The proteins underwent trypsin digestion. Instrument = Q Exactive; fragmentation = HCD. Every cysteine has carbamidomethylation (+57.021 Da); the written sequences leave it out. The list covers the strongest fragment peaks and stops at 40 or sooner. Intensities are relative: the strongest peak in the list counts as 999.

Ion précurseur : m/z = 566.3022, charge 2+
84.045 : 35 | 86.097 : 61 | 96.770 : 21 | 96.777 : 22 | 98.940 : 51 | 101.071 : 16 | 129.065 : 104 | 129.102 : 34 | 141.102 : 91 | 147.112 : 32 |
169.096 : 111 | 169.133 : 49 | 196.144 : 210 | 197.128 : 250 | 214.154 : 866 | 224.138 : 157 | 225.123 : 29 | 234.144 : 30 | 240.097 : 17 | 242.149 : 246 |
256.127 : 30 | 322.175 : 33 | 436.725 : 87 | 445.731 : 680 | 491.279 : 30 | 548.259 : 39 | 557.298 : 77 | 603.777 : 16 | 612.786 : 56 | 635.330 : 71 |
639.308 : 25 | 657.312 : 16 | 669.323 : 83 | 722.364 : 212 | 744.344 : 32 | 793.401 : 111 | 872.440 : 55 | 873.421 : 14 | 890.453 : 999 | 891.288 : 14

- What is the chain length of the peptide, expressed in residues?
  Length: 12 residues.

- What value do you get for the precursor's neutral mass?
  Computed: 1130.590 Da. Method: (m/z − 1.00728) × 2.

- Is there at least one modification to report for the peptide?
  No, there is none to report.

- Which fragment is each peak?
  147.112 [y_1], 234.144 [y_2], 491.279 [y_5], 635.330 [y_7], 722.364 [y_8], 793.401 [y_9], 890.453 [y_10], 445.731 [y_10^2], 242.149 [b_2], 129.102 [y_1-18], 872.440 [y_10-18], 873.421 [y_10-17], 436.725 [y_10-18^2], 224.138 [b_2-18], 225.123 [b_2-17], 322.175 [b_3-17], 101.071 [a_1], 214.154 [a_2], 557.298 [prec-18^2], 141.102 [int PA-28], 169.096 [int PA], 256.127 [int PAS], 84.045 [immonium Q-17], 86.097 [immonium L/I]

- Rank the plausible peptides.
  QIPASGSGSLSK
Certainty: 99%

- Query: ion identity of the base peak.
  The peak at m/z 890.453 belongs to y_10, i.e. the last 10 residues (PASGSGSLSK), charge 1+.

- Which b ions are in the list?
  b2.